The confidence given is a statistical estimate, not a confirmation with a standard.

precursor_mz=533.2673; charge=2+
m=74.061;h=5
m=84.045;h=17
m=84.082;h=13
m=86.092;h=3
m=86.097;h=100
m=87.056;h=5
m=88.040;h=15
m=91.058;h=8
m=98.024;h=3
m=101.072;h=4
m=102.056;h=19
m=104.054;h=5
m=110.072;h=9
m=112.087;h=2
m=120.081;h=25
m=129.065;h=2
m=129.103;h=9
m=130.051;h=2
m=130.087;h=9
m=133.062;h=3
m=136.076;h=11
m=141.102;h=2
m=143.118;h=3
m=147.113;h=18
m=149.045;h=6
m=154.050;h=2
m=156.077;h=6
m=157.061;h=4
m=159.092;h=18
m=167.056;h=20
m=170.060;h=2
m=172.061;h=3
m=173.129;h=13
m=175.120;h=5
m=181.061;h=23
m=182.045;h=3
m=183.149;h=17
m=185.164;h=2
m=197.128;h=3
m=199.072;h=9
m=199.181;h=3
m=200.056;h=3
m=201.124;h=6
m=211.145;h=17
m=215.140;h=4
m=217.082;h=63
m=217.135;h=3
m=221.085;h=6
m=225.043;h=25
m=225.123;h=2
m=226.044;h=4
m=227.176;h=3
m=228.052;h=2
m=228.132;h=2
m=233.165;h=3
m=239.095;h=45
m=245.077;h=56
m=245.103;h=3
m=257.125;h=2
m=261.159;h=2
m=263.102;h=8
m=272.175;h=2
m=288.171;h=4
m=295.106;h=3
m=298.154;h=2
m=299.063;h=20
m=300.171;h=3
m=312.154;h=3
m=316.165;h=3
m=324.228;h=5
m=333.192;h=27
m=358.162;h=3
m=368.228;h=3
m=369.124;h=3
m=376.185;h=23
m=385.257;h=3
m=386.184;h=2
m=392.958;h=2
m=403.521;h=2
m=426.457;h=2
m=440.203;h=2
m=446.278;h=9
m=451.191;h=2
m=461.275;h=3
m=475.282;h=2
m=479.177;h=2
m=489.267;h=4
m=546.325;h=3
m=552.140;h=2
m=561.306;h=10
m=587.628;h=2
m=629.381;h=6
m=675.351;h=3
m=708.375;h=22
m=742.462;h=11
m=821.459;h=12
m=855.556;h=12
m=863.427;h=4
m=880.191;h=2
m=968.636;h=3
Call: DELFDLWK
Estimated probability: 0.99
Modifications: none
Molecular formula: C51H72N10O15
Precursor error: +2.0 ppm
Cleavages seen: 6 of 7
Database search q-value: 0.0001
Neutral mass: 1064.520 Da
Ion assignments: 84.05 -> immonium E-H2O | 84.08 -> immonium K-NH3 | 86.10 -> immonium L/I | 88.04 -> a1 | 102.06 -> immonium E | 120.08 -> immonium F | 129.10 -> y1-H2O | 130.09 -> y1-NH3 | 147.11 -> y1 | 159.09 -> immonium W | 217.08 -> a2 | 233.17 -> int(LF-CO) | 245.08 -> b2 | 261.16 -> int(LF) | 263.10 -> int(FD) | 272.18 -> int(LW-CO) | 300.17 -> int(LW) | 316.17 -> y2-NH3 | 333.19 -> y2 | 358.16 -> b3 | 376.19 -> int(LFD) | 446.28 -> y3 | 561.31 -> y4 | 708.38 -> y5 | 821.46 -> y6

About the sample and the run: Proteins were digested with trypsin. Ions fragmented via HCD.